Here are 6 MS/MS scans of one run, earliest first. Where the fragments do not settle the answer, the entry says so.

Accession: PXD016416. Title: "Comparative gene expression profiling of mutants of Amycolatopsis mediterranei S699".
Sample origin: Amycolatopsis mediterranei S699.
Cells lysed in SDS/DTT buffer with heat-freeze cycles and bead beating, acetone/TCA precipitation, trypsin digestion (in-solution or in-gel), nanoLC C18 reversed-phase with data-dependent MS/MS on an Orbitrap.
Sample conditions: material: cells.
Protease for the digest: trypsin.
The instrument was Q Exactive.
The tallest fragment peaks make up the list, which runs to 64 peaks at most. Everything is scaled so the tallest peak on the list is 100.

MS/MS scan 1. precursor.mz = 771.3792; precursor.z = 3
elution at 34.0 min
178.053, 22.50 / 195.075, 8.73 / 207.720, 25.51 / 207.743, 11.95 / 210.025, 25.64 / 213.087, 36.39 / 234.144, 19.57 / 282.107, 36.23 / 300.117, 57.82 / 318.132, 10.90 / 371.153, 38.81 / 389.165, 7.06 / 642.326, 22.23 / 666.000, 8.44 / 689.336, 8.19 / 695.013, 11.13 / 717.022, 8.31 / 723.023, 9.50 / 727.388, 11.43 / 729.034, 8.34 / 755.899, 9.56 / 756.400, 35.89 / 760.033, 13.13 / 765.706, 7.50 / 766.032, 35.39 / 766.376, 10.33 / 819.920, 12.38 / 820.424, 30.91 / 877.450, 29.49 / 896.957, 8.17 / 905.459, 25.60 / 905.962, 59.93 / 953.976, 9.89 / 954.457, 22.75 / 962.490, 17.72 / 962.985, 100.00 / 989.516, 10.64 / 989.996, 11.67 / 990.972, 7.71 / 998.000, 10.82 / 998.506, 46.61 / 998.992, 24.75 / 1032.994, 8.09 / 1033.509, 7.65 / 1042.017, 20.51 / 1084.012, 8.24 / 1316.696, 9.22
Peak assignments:
- 213.087: b2-H2O
- 234.144: y2
- 300.117: b3-H2O
- 318.132: b3
- 371.153: b4-H2O
- 389.165: b4
- 727.388: y14++
- 755.899: y15++
- 765.706: parent-NH3+++
- 819.920: y17++
- 905.459: y19++
- 953.976: y20-NH3++
- 962.490: y20++
- 998.000: y21++
- 1032.994: y22-NH3++
Candidate: [+42.0106]-STSANGNGAGHGSLAATRPTEVSK - 90%
PTMs: acetylation on the N-terminus | Measured neutral mass: 2311.116 Da

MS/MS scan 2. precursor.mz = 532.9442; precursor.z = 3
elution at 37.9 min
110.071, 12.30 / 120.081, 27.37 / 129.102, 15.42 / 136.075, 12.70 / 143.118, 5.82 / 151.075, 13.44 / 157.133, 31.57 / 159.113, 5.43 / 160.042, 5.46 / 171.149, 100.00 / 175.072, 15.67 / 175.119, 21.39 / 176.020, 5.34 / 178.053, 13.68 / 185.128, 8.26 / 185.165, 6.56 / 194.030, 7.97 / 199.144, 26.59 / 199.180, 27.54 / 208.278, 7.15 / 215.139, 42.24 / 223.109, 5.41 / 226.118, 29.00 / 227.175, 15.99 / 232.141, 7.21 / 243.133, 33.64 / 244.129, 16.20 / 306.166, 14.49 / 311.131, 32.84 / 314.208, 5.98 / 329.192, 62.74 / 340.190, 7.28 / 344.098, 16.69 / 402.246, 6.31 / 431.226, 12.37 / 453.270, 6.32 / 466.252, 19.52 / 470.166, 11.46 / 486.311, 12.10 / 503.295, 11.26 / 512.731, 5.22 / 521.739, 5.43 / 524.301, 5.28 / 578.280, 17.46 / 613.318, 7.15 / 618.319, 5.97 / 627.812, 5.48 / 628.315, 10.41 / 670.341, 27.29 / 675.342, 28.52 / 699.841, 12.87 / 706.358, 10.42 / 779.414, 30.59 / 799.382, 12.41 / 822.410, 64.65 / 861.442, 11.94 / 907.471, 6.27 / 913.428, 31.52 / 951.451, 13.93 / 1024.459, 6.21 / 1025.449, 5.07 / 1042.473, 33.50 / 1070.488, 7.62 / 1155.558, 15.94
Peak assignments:
- 110.071: Imm-H
- 120.081: Imm-F
- 171.149: a2
- 175.119: y1
- 199.144: b2
- 226.118: int. VGS-H2O
- 232.141: y2
- 244.129: int. VGS
- 329.192: y3
- 466.252: y4
- 512.731: y9-H2O++
- 521.739: y9++
- 578.280: y10++
- 613.318: y5
- 627.812: y11++
- 670.341: y6
- 699.841: y13++
- 799.382: y7
- 913.428: y8
- 1024.459: y9-H2O
- 1025.449: y9-NH3
- 1042.473: y9
- 1155.558: y10
Candidate: VVGSVLENEGFHPGR - 99%
PTMs: none | Measured neutral mass: 1595.811 Da
Likely co-fragmented peptide: LEFGDNTLR (2+, m/z 532.77): b2 243.133, y4 503.295, y5 618.319, y6 675.342, y7 822.410, y8 951.451

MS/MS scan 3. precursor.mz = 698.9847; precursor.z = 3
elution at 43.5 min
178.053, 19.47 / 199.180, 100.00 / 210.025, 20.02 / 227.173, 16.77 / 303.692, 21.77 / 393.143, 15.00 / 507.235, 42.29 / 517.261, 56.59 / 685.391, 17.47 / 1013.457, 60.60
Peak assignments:
- 199.180: a2
- 227.173: b2
- 393.143: int. GDGY
- 507.235: y9++
- 517.261: y5
- 1013.457: y9
Candidate: LIGDGYFNSDPDFHPDGTK - 60%
Measured neutral mass: 2093.932 Da

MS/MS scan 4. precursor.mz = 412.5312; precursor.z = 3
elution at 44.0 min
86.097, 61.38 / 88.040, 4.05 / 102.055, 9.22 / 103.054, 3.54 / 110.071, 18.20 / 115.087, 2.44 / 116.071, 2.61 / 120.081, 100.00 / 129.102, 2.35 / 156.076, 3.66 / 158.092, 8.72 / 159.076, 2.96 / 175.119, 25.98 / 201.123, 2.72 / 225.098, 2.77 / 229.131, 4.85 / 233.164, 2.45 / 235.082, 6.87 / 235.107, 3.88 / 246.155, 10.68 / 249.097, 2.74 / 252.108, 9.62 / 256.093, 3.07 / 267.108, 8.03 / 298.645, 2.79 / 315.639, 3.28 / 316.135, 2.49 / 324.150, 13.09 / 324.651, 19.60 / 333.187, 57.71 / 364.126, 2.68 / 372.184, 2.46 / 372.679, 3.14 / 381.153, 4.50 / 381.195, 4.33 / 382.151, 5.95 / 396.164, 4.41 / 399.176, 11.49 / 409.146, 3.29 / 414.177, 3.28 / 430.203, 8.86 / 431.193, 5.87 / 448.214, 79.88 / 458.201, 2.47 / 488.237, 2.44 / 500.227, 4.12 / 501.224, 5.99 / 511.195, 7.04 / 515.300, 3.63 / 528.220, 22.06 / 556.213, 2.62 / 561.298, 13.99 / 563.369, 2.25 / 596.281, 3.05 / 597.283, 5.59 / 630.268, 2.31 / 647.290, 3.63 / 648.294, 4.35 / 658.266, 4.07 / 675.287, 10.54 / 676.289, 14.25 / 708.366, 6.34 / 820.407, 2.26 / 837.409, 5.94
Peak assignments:
- 86.097: Imm-L/I
- 88.040: Imm-D
- 102.055: Imm-E
- 110.071: Imm-H
- 120.081: Imm-F
- 158.092: y1-NH3
- 159.076: int. SA
- 175.119: y1
- 229.131: y2-NH3
- 246.155: y2
- 249.097: int. HE-H2O
- 252.108: int. NH
- 267.108: int. HE
- 333.187: y3
- 381.153: int. NHE
- 382.151: b3-NH3
- 396.164: int. HEF-H2O
- 399.176: b3
- 414.177: int. HEF
- 430.203: y4-H2O
- 448.214: y4
- 500.227: a4
- 511.195: b4-NH3
- 528.220: b4
- 561.298: y5
- 647.290: a5
- 658.266: b5-NH3
- 675.287: b5
- 708.366: y6
- 837.409: y7
Candidate: FNHEFLDSAR - 99%
PTMs: none | Measured neutral mass: 1234.572 Da

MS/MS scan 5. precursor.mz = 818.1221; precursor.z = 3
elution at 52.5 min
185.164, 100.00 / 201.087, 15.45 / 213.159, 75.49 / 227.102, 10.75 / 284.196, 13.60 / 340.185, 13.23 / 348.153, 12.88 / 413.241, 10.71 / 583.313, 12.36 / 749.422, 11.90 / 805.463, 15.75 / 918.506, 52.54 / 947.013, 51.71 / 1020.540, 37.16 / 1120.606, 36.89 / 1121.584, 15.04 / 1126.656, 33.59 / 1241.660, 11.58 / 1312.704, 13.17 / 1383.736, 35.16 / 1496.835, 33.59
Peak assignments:
- 185.164: a2
- 201.087: int. AE
- 213.159: b2
- 227.102: int. PE
- 284.196: b3
- 340.185: int. PEI
- 348.153: int. AEF
- 413.241: b4
- 805.463: y16++
- 918.506: y18++
- 947.013: y19++
- 1020.540: y20++
- 1120.606: y22++
- 1126.656: y11
- 1241.660: y12
- 1312.704: y13
- 1383.736: b14
- 1496.835: y15
Candidate: LVAEFGPEILAADGSLDRPVLAAK - 90%
PTMs: none | Measured neutral mass: 2451.344 Da

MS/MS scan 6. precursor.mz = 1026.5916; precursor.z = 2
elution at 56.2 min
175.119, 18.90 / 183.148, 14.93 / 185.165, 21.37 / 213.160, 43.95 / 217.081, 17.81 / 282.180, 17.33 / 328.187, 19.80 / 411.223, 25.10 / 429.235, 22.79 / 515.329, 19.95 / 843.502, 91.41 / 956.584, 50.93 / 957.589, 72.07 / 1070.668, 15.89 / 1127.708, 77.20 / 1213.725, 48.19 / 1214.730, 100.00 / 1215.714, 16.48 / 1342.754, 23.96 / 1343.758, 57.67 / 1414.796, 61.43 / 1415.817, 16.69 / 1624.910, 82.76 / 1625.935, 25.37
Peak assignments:
- 175.119: y1
- 185.165: a2
- 213.160: b2
- 217.081: int. DT
- 282.180: int. PLA
- 328.187: b3
- 411.223: b4-H2O
- 429.235: b4
- 515.329: y5
- 843.502: y9
- 956.584: y10
- 1213.725: y13
- 1342.754: y14
Candidate: VLDTPLAESGIIGTAVGLAVR - 90%
PTMs: none | Measured neutral mass: 2051.169 Da